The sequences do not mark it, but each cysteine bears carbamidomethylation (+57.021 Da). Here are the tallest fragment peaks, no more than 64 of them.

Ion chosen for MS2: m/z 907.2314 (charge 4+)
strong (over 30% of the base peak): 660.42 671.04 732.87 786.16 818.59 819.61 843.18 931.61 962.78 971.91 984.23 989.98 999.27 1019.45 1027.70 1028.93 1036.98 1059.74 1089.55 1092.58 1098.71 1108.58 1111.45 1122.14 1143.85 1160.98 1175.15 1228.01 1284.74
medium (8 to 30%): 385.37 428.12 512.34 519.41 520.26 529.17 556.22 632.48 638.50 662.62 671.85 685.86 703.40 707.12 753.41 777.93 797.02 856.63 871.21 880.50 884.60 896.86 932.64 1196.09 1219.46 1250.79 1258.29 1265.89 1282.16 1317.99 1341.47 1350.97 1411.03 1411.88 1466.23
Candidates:
* DFVNALPTLPDSKEVESVICAPAIQLDALTTAVK | 90%
Intensity explained: 40%; Protein's organism: Staphylococcus aureus
Assigned peaks:
- b23++, 1228.01
- b18++, 971.91
- y28+++, 989.98
- y9, 931.61
- y10, 1059.74
- b18-H2O++, 962.78
- y32+++, 1122.14
- y16++, 843.18
- b21++, 1143.85
- b6, 660.42
- y8, 818.59
- y13++, 671.04
- y22+++, 786.16
- y6, 632.48
- y5, 519.41
- y9 iso1, 932.64
- y7, 703.40
- y14, 1411.88

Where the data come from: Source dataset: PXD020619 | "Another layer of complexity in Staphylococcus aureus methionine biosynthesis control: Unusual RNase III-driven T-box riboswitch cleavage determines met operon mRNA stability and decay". Taxonomy: Staphylococcus aureus subsp. aureus str. Newman. Recorded for this sample: strain: Newman; material: cells; medium: chemically defined medium without methionine; treatment: methionine addition after methionine deprivation; dose: 10 mM methionine. Peptides were generated by digestion with trypsin. Fragment m/z values are accurate only to about 0.5.